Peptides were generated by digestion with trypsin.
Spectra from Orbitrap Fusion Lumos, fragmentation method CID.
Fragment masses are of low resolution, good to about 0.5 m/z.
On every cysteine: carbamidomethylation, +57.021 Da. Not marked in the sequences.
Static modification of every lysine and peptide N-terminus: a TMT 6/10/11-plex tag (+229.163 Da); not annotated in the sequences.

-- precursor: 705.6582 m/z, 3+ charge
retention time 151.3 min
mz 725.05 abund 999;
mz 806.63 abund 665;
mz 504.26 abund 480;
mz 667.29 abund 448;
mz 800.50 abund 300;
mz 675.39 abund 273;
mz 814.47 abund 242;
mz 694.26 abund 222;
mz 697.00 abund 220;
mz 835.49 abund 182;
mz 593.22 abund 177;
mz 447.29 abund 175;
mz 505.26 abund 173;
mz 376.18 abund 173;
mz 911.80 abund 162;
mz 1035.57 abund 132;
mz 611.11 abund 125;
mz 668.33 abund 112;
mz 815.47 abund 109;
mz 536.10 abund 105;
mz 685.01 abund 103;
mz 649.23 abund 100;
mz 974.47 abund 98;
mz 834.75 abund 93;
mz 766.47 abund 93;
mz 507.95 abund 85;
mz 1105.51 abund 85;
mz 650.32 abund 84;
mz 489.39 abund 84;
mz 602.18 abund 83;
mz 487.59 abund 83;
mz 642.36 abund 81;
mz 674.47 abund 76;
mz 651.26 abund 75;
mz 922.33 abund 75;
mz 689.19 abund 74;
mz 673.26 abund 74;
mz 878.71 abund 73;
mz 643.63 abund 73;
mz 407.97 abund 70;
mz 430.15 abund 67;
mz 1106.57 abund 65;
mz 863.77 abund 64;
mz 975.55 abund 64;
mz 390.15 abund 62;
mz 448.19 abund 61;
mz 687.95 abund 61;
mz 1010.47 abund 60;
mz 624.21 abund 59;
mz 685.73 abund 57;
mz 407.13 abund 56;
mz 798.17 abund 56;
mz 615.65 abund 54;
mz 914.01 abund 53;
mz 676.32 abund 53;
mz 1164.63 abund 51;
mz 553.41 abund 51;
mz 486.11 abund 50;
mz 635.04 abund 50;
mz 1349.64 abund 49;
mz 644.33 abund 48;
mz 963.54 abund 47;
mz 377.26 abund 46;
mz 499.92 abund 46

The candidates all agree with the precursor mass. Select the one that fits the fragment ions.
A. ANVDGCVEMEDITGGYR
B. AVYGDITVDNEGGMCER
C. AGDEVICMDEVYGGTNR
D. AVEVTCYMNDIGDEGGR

C: AGDEVICMDEVYGGTNR. b and y ions matched: 2 for A, 0 for B, 12 for C and 1 for D.

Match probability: 0.99
Marked peaks:
- 390.15: y3
- 430.15: y4-NH3
- 447.29: y4
- 504.26: y5
- 505.26: y5 M+1
- 553.41: b8^2+
- 611.11: b9^2+
- 642.36: y11-H2O^2+
- 649.23: y6-H2O
- 667.29: y6
- 668.33: y6 M+1
- 675.39: b10^2+
- 725.05: b11^2+
- 766.47: y7
- 806.63: b12^2+
- 814.47: b6
- 815.47: b6 M+1
- 834.75: b13^2+
- 914.01: b15^2+
- 974.47: b7
- 975.55: b7 M+1
- 1010.47: y9
- 1105.51: b8
- 1106.57: b8 M+1
- 1349.64: b10